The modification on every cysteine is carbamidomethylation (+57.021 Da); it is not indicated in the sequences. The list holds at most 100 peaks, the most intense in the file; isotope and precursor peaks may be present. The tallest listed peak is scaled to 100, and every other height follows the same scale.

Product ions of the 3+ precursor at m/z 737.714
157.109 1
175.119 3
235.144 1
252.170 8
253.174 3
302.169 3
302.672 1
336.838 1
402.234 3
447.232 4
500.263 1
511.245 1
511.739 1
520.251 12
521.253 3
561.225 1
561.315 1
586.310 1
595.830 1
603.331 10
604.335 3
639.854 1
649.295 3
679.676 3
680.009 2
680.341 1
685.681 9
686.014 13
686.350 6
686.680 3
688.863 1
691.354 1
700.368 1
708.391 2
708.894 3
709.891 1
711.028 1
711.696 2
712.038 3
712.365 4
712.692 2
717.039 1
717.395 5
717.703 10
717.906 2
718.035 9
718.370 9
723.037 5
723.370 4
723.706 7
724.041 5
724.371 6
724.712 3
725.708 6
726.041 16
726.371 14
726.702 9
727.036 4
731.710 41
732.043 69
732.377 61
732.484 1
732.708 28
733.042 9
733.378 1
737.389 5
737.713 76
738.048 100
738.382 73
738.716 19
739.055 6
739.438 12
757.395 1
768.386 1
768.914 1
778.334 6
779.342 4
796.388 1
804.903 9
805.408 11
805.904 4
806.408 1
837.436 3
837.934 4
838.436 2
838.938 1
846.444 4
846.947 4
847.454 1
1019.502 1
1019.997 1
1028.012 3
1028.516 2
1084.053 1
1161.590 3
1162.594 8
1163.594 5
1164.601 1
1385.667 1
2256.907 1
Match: RFTDEESRVFLLDRGNTR
P(correct): 90%
Mods: none; Elemental formula: C94H151N31O31; Calculated mass: 2210.1192 Da; Intensity explained: 76%; Bonds covered: 8 of 17; Taxon: Homo sapiens; Neutral mass: 2210.120 Da; Stretches of unproven order: F2-D4, S7-R8, V9-D13, G15-T17
What each peak is: [(157.109, "y1-H2O"), (175.119, "y1"), (302.169, "y5++"), (302.672, "y5++ M+1"), (447.232, "y4"), (511.245, "b8++"), (520.251, "b4"), (521.253, "b4 M+1"), (586.310, "y5-NH3"), (595.830, "y10++"), (603.331, "y5"), (604.335, "y5 M+1"), (649.295, "b5"), (685.681, "y17+++"), (686.014, "y17+++ M+1"), (686.350, "y17+++ M+2"), (686.680, "y17+++ M+3"), (708.391, "y12-H2O++"), (708.894, "y12-NH3++"), (717.395, "y12++"), (731.710, "parent-H2O+++"), (732.043, "parent-NH3+++"), (732.377, "parent-NH3+++ M+1"), (732.708, "parent-NH3+++ M+2"), (733.042, "parent-NH3+++ M+3"), (737.713, "parent+++"), (738.048, "parent+++ M+1"), (738.382, "parent+++ M+2"), (738.716, "parent+++ M+3"), (778.334, "b6"), (779.342, "b6 M+1"), (796.388, "b13-NH3++"), (804.903, "b13++"), (805.408, "b13++ M+1"), (805.904, "b13++ M+2"), (806.408, "b13++ M+3"), (837.436, "y14-H2O++"), (837.934, "y14-NH3++"), (838.436, "y14-NH3++ M+1"), (838.938, "y14-NH3++ M+2"), (846.444, "y14++"), (846.947, "y14++ M+1"), (847.454, "y14++ M+2"), (1019.502, "y17-NH3++"), (1019.997, "y17-NH3++ M+1"), (1028.012, "y17++"), (1028.516, "y17++ M+1")]

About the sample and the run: This one is from Homo sapiens. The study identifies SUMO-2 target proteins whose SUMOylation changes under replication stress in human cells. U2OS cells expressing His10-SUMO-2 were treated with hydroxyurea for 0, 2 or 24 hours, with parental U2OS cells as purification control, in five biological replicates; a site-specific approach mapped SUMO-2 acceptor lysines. The sample: strain: U2OS; treatment: hydroxyurea; time: 24 h; extract: His10-SUMO-2 conjugate purification (denaturing). Proteolysis: trypsin. Fragmented using HCD.